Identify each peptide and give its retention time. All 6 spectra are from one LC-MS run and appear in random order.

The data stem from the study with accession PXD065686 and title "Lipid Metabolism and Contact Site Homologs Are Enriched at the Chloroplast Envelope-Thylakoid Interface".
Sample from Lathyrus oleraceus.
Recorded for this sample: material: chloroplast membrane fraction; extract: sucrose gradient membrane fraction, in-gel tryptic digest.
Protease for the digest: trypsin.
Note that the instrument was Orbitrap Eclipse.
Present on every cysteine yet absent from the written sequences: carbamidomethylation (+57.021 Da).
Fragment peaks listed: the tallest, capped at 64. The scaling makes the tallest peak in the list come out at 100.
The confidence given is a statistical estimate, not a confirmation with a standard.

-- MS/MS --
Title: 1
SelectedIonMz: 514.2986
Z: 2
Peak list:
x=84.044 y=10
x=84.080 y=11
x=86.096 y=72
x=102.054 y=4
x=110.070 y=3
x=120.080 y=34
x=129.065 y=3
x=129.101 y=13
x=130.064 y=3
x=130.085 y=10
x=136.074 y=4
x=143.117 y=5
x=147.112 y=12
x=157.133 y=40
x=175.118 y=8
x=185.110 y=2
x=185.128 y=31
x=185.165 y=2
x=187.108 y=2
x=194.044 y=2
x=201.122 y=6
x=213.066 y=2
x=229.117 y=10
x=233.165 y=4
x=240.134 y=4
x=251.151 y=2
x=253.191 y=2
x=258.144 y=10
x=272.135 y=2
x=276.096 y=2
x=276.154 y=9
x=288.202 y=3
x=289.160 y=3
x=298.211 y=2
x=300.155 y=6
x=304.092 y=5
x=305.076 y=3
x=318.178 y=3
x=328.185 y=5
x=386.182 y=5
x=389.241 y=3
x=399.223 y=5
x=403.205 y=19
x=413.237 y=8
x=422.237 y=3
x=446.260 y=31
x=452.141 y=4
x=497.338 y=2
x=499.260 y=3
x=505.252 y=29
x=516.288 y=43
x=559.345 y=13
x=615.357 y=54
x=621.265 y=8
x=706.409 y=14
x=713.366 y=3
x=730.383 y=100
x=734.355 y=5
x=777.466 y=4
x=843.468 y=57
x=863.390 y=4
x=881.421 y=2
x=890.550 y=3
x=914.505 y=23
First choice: LAIDVLNNR (0.99)
Assignments: 730.383 (y6), 86.096 (imm. L/I), 843.468 (y7), 615.357 (y5), 516.288 (y4), 157.133 (a2), 185.128 (b2), 914.505 (y8), 403.205 (y3), 229.117 (int(ID)), 175.118 (y1), 413.237 (b4), 300.155 (int(AID)), 201.122 (int(ID-CO)), 399.223 (int(AIDV)), 386.182 (y3-NH3), 328.185 (int(IDV)), 422.237 (y7^2), 499.260 (y4-NH3), 289.160 (y2), 298.211 (b3), 272.135 (y2-NH3)
RT: 62.0 min

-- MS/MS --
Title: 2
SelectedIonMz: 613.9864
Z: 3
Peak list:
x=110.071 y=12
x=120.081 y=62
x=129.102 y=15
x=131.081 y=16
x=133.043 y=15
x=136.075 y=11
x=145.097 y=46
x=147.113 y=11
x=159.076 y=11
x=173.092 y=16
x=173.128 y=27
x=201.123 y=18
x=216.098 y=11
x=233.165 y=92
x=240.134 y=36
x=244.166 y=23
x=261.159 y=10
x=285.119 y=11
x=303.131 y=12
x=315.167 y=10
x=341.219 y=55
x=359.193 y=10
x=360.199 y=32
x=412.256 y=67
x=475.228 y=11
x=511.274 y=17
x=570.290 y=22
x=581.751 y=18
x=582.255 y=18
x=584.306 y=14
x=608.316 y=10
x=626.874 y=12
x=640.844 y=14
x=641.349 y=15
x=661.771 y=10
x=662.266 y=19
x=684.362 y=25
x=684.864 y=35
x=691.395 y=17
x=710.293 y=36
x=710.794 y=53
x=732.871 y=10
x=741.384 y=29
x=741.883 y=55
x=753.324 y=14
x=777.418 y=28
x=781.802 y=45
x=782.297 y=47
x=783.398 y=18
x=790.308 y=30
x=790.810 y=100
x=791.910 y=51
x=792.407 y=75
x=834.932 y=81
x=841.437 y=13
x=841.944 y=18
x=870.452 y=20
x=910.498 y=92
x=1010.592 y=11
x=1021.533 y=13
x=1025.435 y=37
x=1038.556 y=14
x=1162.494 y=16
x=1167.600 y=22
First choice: GTVTNSIEQPSKADAPPK (0.99)
Assignments: 910.498 (y9), 792.407 (y15^2+i), 412.256 (y4), 341.219 (y3), 791.910 (y15^2), 240.134 (b3-H2O), 684.864 (y13^2+i), 741.384 (y14^2), 684.362 (y13^2), 244.166 (y2), 570.290 (int(PSKADA)), 1167.600 (y11), 841.944 (y16^2+i), 783.398 (y15-NH3^2), 511.274 (y10-NH3^2), 131.081 (a2), 641.349 (y12^2+i), 129.102 (y1-H2O), 584.306 (y11^2), 640.844 (y12^2), 1038.556 (y10), 841.437 (y16^2), 1021.533 (y10-NH3), 303.131 (int(TNS)), 147.113 (y1), 159.076 (b2), 285.119 (int(TNS-H2O)), 359.193 (b4), 608.316 (p-NH3^3), 315.167 (int(VTN)), 732.871 (y14-NH3^2)
RT: 28.0 min

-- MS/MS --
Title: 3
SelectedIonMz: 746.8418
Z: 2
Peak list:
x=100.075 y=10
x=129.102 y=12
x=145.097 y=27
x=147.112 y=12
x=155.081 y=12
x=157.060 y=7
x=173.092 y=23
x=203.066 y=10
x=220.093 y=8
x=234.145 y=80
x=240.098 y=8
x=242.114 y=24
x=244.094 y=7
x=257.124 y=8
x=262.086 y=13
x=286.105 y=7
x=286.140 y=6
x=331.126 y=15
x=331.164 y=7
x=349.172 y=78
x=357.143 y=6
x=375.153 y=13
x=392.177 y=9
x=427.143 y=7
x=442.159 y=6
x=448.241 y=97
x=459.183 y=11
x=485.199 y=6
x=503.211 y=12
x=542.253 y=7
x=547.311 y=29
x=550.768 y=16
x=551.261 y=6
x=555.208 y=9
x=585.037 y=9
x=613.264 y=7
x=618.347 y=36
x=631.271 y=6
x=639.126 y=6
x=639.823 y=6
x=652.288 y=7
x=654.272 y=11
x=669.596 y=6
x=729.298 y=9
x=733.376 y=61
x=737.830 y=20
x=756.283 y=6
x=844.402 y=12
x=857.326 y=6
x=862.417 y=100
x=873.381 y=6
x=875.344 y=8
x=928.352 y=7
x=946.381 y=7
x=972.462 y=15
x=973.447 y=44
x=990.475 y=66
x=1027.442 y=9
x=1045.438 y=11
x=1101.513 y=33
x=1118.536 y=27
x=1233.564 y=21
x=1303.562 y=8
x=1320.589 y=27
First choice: ATSDQQEDAVVDSK (0.99)
Assignments: 862.417 (y8), 448.241 (y4), 234.145 (y2), 349.172 (y3), 990.475 (y9), 733.376 (y7), 973.447 (y9-NH3), 618.347 (y6), 1101.513 (y10-NH3), 547.311 (y5), 1320.589 (y12), 1118.536 (y10), 145.097 (a2), 242.114 (b3-H2O), 173.092 (b2), 1233.564 (y11), 737.830 (p-H2O^2), 550.768 (y10-H2O^2), 331.126 (int(SDQ)), 972.462 (y9-H2O), 375.153 (b4), 129.102 (y1-H2O), 155.081 (b2-H2O), 147.112 (y1), 844.402 (y8-H2O), 503.211 (b5), 459.183 (int(SDQQ)), 1045.438 (b10), 203.066 (int(SD)), 1027.442 (b10-H2O), 1303.562 (y12-NH3), 875.344 (b8), 257.124 (int(QQ)), 244.094 (int(DQ)), 946.381 (b9), 613.264 (b6-H2O), 652.288 (y12-NH3^2), 331.164 (y3-H2O), 286.140 (int(DAV)), 631.271 (b6), 485.199 (b5-H2O), 551.261 (y10-NH3^2), 357.143 (b4-H2O), 857.326 (b8-H2O)
RT: 18.0 min

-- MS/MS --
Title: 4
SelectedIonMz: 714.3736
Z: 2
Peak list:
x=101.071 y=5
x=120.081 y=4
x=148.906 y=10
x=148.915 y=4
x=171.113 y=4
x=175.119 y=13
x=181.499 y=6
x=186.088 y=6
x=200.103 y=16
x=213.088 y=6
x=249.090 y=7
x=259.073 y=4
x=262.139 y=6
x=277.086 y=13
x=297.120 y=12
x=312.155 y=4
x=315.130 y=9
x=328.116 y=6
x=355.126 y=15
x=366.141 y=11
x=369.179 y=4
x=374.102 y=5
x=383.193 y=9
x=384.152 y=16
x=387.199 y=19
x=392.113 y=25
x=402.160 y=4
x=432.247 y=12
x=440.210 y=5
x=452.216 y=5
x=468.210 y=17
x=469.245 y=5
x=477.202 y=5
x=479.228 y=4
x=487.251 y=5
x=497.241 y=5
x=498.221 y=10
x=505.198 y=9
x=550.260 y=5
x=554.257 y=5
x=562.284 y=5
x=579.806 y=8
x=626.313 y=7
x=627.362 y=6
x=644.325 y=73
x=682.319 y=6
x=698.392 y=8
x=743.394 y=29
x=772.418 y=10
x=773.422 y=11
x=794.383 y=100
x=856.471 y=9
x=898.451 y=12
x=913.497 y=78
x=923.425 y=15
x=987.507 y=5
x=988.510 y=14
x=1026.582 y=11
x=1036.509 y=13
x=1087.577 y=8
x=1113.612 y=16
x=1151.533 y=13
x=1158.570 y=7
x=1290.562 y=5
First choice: EGQSIGIVPDGIDK (0.99)
Assignments: 913.497 (y9), 644.325 (y6), 743.394 (y7), 384.152 (b4-H2O), 1113.612 (y11), 297.120 (b3-H2O), 432.247 (y4), 1026.582 (y10), 498.221 (b5-NH3), 856.471 (y8), 315.130 (b3), 383.193 (int(PDGI)), 626.313 (y6-H2O), 262.139 (y2), 554.257 (b6-H2O), 101.071 (imm. Q), 497.241 (b5-H2O), 369.179 (int(VPDG)), 402.160 (b4), 312.155 (int(VPD))
RT: 65.1 min

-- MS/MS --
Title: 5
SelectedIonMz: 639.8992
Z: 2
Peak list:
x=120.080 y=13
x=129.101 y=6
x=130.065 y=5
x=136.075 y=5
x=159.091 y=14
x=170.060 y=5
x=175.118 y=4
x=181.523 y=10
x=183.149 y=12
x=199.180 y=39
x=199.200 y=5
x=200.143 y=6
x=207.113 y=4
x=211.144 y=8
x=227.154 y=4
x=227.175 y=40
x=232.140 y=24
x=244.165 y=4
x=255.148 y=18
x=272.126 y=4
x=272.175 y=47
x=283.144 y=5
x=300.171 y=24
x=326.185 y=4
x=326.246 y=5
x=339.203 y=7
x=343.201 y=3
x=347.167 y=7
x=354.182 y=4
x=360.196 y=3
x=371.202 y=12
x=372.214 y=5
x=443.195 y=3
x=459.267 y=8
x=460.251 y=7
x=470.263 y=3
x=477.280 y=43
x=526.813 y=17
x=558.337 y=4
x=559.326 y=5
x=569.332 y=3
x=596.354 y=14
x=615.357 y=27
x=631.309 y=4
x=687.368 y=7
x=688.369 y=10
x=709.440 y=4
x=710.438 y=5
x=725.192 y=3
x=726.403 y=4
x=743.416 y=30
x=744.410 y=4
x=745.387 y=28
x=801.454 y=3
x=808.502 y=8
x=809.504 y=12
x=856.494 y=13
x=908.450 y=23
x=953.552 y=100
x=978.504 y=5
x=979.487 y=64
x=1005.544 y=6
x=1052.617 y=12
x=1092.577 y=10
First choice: LIVPLQGVVQGR (0.99)
Assignments: 953.552 (y9), 477.280 (y9^2), 227.175 (b2), 199.180 (a2), 743.416 (y7), 615.357 (y6), 232.140 (y2), 526.813 (y10^2), 856.494 (y8), 183.149 (int(PL-CO)), 1052.617 (y10), 459.267 (y4), 211.144 (int(PL)), 339.203 (int(PLQ)), 326.246 (b3), 372.214 (y7^2), 175.118 (y1), 558.337 (y5), 360.196 (y3)
RT: 78.1 min

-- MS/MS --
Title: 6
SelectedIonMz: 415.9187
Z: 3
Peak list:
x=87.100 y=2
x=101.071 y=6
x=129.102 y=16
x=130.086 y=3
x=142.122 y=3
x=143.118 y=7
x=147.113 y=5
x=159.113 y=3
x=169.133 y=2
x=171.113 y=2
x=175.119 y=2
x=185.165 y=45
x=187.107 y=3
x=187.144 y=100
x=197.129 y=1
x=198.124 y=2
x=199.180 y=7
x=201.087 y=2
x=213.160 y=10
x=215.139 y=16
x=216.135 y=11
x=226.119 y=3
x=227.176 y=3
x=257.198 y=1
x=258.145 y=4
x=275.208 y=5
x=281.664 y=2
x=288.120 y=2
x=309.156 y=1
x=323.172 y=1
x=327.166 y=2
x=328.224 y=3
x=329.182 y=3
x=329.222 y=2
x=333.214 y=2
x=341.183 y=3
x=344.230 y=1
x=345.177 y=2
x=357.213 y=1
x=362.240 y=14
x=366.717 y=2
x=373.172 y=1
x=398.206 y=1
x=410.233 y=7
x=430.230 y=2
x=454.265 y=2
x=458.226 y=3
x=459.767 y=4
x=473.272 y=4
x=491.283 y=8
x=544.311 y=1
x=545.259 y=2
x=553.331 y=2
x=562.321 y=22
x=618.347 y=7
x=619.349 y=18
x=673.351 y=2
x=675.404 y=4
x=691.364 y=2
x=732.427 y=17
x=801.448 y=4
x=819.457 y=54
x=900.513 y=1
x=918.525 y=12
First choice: TLIVSGLAESKK (0.99)
Assignments: 187.144 (a2), 819.457 (y8), 185.165 (int(IV-CO)), 562.321 (y5), 732.427 (y7), 129.102 (y1-H2O), 215.139 (b2), 362.240 (y3), 918.525 (y9), 216.135 (int(SK)), 213.160 (int(IV)), 491.283 (y4), 143.118 (int(GL-CO)), 410.233 (y8^2), 199.180 (int(LI-CO)), 275.208 (y2), 147.113 (y1), 258.145 (int(SGL)), 459.767 (y9^2), 473.272 (y4-H2O), 801.448 (y8-H2O), 675.404 (y6), 159.113 (int(VS-CO)), 329.182 (int(SGLA)), 130.086 (y1-NH3), 227.176 (int(LI)), 328.224 (b3), 187.107 (int(VS)), 345.177 (int(ESK)), 201.087 (int(AE)), 366.717 (y7^2), 288.120 (int(AES)), 327.166 (int(ESK-H2O)), 281.664 (y5^2), 171.113 (int(GL)), 198.124 (int(SK-H2O)), 553.331 (b6-H2O), 197.129 (b2-H2O), 900.513 (y9-H2O), 357.213 (int(IVSG)), 344.230 (y3-H2O), 544.311 (y5-H2O), 257.198 (y2-H2O)
RT: 40.4 min